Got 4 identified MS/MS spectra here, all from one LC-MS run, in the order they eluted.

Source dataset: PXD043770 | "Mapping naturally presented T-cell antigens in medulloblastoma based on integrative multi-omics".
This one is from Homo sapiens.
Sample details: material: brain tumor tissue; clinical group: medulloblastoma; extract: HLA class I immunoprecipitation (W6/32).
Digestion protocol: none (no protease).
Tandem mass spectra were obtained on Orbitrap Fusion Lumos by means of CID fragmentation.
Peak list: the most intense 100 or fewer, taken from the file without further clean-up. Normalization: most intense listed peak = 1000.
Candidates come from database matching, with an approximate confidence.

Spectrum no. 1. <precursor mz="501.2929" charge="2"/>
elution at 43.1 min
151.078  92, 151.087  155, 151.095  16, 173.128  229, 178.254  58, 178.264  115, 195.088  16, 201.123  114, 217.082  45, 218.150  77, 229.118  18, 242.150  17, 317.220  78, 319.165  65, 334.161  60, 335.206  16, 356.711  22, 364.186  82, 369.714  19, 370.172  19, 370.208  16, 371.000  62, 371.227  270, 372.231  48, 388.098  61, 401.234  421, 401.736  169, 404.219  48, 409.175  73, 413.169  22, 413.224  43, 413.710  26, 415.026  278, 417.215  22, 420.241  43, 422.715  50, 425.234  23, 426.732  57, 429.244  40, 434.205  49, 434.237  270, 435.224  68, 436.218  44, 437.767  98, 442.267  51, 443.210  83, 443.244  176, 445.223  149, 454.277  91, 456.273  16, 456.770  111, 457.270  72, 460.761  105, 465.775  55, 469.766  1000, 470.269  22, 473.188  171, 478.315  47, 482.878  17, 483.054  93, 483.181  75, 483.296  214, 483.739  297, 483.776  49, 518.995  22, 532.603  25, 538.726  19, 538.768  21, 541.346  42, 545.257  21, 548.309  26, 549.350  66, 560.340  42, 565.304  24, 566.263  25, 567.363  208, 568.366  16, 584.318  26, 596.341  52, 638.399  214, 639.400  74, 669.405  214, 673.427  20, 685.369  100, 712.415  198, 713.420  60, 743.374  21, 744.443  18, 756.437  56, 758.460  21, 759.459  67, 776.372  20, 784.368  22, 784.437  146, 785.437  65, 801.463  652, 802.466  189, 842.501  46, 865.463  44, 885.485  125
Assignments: y7 at 801.463, y7++ at 401.234, a2 at 173.128, y6 at 638.399, y5 at 567.363, y7 isotope at 802.466, y7++ isotope at 401.736, b7 at 784.437, b2 at 201.123, b8++ at 456.770, b6 at 685.369, y4 at 454.277, b3 at 364.186, y3 at 317.220, y2 at 218.150, y6 isotope at 639.400, b8++ isotope at 457.270, b4 at 435.224, b7 isotope at 785.437, a7 at 756.437, internal LHVK at 478.315, b5 at 548.309, b4-H2O at 417.215, y5 isotope at 568.366
First choice: SLYALHVKA
Confidence in the match: 99%
Molecular formula: C47H76N12O12

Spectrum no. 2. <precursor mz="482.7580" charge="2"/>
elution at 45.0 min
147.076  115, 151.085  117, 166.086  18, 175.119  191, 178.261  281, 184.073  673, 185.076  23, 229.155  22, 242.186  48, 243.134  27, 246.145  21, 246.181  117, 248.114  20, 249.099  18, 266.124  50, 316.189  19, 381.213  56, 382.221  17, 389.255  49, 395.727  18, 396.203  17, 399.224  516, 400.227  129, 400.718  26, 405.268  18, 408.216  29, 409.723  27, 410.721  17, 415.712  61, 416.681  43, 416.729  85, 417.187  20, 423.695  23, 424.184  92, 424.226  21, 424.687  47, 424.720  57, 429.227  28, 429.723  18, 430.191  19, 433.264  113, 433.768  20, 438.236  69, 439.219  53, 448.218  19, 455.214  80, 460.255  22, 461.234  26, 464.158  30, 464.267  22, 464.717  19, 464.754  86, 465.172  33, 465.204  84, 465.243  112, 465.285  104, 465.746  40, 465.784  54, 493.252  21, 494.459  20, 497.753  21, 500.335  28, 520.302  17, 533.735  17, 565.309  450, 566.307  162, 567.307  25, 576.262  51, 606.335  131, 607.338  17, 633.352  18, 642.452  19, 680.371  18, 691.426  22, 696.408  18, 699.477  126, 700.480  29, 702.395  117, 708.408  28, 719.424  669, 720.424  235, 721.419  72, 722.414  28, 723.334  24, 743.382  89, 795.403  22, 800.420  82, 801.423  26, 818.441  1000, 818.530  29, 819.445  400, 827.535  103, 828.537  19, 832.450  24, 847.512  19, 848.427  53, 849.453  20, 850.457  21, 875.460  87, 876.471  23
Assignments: b7 at 818.441, b7 isotope at 819.445, y2 at 147.076, b8 at 875.460, b8++ at 438.236, y6 at 576.262, b3 at 389.255, b2 at 242.186, b8-H2O++ at 429.227, b7++ at 409.723, b7-H2O++ at 400.718, y5 at 461.234, y7 at 723.334, b8 isotope at 876.471, y3 at 246.145, internal DNTV at 430.191, b8-NH3++ at 429.723
First choice: KLFDNTVGA
Confidence in the match: 99%
Molecular formula: C43H69N11O14
Likely interfering peptide: HQINLIKV [z=2] - y2 at 246.181, b2 at 266.124, b4 at 493.252, b5 at 606.335, y6 at 699.477, b6 at 719.424, y7 at 827.535, b7 at 847.512

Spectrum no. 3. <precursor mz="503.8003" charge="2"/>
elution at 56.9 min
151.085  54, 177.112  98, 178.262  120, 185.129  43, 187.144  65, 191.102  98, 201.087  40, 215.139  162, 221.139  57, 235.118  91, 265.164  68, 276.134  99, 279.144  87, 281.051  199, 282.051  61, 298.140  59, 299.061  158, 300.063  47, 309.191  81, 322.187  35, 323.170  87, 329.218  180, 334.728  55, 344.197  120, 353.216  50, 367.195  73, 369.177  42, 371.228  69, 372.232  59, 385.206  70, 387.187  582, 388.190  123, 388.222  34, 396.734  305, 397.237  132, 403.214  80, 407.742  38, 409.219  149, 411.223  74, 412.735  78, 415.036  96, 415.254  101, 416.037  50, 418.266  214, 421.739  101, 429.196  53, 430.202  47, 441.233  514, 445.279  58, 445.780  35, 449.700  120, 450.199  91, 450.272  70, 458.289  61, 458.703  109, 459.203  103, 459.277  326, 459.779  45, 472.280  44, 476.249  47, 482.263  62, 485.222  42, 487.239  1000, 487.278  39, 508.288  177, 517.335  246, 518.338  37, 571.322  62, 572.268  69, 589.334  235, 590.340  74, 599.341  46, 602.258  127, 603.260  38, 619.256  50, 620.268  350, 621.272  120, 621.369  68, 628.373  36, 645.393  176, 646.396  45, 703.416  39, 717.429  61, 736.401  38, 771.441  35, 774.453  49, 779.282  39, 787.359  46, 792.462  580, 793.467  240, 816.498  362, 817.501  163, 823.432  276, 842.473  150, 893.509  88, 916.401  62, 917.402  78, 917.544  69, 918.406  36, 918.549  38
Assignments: y7 at 792.462, b7 at 816.498, b8++ at 459.277, y7++ at 396.734, y5 at 517.335, y7 isotope at 793.467, b5 at 589.334, y4 at 418.266, internal KVT at 329.218, y6 at 645.393, b7 isotope at 817.501, b2 at 215.139, y7++ isotope at 397.237, b3-H2O at 344.197, y2 at 191.102, y8 at 893.509, b5 isotope at 590.340, b8-H2O++ at 450.272, b8 at 917.544, a2 at 187.144, b5-H2O at 571.322, b6 at 717.429, y7-H2O at 774.453, internal TFQV at 476.249, y6 isotope at 646.396, b8++ isotope at 459.779, b8 isotope at 918.549, y5 isotope at 518.338, y6-NH3 at 628.373, y7-NH3++ at 388.222
First choice: ITFQVKVTA
Confidence in the match: 99%
Molecular formula: C47H79N11O13

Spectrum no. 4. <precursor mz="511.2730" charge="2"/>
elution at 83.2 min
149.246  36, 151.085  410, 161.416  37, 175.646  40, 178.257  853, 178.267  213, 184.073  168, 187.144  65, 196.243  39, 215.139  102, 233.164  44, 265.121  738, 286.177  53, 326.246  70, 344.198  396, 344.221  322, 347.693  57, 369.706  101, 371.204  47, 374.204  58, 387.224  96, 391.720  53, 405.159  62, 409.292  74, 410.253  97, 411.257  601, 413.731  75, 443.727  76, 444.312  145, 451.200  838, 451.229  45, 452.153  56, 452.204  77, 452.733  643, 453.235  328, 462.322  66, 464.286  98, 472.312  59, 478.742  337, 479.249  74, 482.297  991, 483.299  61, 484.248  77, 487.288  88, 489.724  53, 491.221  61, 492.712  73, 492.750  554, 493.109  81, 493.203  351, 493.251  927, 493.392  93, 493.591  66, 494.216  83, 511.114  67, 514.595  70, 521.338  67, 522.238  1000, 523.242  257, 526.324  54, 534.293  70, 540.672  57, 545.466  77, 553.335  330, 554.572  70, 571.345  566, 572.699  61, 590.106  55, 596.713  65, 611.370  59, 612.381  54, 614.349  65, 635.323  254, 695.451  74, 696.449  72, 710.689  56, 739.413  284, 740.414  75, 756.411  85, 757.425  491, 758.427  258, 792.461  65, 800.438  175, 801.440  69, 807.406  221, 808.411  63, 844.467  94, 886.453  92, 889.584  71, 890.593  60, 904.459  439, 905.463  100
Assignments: y4 at 522.238, b5-H2O at 482.297, y3 at 451.200, y2 at 265.121, b6 at 571.345, b7 at 757.425, b8 at 904.459, b6-H2O at 553.335, b7-H2O at 739.413, b7 isotope at 758.427, y4 isotope at 523.242, y5 at 635.323, y7 at 807.406, b2 at 215.139, b8 isotope at 905.463, b4 at 387.224, b8-H2O at 886.453, y3 isotope at 452.204, b7-H2O isotope at 740.414, a2 at 187.144, y7 isotope at 808.411, internal AWM[+15.9949] at 405.159, b5-H2O isotope at 483.299, b3 at 286.177
First choice: TLATIAWM[+15.9949]V
Confidence in the match: 99%
Molecular formula: C47H76N10O13S